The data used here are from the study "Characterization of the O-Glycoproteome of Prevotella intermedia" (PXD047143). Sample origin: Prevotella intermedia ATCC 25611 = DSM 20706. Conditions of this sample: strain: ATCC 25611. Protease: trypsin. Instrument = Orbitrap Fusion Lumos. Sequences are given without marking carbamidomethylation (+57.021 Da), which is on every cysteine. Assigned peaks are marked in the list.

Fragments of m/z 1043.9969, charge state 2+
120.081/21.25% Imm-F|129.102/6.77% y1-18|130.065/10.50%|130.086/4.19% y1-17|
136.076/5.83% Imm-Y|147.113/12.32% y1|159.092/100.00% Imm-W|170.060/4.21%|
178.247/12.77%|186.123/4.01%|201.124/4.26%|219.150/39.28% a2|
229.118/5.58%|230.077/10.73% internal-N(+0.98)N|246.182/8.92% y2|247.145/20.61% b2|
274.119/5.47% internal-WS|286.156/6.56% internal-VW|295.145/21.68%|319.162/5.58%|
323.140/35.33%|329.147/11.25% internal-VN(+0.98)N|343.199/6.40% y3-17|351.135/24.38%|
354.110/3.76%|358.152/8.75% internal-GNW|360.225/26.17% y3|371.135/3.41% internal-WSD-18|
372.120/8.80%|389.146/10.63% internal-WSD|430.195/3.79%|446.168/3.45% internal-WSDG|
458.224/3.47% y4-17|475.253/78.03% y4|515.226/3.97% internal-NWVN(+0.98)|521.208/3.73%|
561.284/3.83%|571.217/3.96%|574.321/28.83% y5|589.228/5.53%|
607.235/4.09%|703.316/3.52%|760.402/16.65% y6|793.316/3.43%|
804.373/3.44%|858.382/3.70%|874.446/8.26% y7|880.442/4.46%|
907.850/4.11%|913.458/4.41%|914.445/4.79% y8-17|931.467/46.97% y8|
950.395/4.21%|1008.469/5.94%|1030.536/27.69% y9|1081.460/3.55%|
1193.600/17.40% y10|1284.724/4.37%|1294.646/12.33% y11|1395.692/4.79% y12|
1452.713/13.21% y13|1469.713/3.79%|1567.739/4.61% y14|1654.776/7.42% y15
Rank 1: FVWSDGTTYVGNWVN(+0.98)NVK
Probability: 98%
Could also be: nothing close
Mass error: -0.2 ppm; Bonds covered: 16 of 17; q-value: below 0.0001; Neutral mass: 2085.979 Da; Order taken from the database: F1-V2